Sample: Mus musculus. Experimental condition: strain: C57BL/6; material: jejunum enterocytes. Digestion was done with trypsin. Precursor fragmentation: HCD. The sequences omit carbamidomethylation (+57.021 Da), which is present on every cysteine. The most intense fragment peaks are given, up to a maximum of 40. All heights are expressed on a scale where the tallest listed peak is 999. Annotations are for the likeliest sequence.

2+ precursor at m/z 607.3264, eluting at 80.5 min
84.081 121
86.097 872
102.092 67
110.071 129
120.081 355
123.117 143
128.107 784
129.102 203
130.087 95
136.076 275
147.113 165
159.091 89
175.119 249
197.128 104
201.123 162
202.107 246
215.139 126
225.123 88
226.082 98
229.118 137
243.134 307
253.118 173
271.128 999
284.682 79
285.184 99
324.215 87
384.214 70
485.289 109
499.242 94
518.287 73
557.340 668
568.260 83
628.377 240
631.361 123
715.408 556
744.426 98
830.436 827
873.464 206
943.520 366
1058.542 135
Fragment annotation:
mz,ion
86.097,immonium L/I
128.107,a1
175.119,y1
197.128,IT-H2O internal
201.123,DI-CO internal
215.139,IT internal
229.118,DI internal
243.134,a2
253.118,b2-H2O
271.128,b2
384.214,b3
499.242,b4
557.340,y5
568.260,b5-H2O
628.377,y6
715.408,y7
830.436,y8
943.520,y9
1058.542,y10
Peptide candidates:
- [Acetyl]-LDIDSAPITAR (0.85)
Modifications: acetylation on the N-terminus
Monoisotopic mass: 1212.6350 Da
Cleavages seen: 7 of 10
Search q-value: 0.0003
Protein: Pyruvate kinase PKM (Pkm, P52480)